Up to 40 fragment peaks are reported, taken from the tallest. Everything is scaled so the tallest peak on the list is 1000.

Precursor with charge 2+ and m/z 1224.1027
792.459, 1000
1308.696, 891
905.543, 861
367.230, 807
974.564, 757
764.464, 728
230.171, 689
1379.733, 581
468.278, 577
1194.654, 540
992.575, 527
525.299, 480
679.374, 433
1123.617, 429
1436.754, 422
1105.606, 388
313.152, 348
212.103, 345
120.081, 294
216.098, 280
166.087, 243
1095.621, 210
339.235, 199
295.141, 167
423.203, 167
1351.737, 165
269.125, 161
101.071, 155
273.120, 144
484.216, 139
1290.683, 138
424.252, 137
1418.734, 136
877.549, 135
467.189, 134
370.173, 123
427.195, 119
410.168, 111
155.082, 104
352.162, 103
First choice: [+229.1629]-HVGP[+15.9949]GVLSMANAGPNTNGSQFF
Estimated confidence: 95%
Molecular formula: C104[13C]4H164N29[15N]O33S | Calculated monoisotopic mass: 2446.1902 Da | Precursor error: +0.3 ppm | Bonds covered: 11 of 21 | Protein match: Peptidyl-prolyl cis-trans isomerase F, mitochondrial (PPIF, P30405) | Taxon: Homo sapiens | Measured neutral mass: 2446.191 Da | Peptide ends: one end was not made by the enzyme | Order not shown by the fragments: V2-V6, P14-Q20
Explained peaks:
101.071,imm(Q)
120.081,imm(F)
155.082,int(GP)
166.087,y1
212.103,int(PN)
216.098,int(NT)
230.171,cleaved tag
269.125,int(GPN)
273.120,int(TNG)
313.152,y2
339.235,a1
367.230,b1
370.173,int(GPNT)
423.203,y3-H2O
427.195,int(PNTN)
484.216,int(PNTNG)
764.464,a6
792.459,b6
877.549,a7
905.543,b7
974.564,b8-H2O
992.575,b8
1095.621,a9
1105.606,b9-H2O
1123.617,b9
1194.654,b10
1290.683,b11-H2O
1308.696,b11
1351.737,a12
1379.733,b12
1418.734,b13-H2O
1436.754,b13

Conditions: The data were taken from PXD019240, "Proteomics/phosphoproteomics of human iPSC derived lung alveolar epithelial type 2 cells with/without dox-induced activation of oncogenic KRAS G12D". The sample under study is from Homo sapiens. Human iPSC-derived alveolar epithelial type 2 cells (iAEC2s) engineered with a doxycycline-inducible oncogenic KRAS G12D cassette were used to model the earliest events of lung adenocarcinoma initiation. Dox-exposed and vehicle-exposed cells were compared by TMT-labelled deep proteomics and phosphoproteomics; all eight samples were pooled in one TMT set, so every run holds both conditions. Protease used: trypsin. Instrument: Q Exactive HF-X. Fragment peaks have been charge-reduced to 1+ wherever their charge could be determined.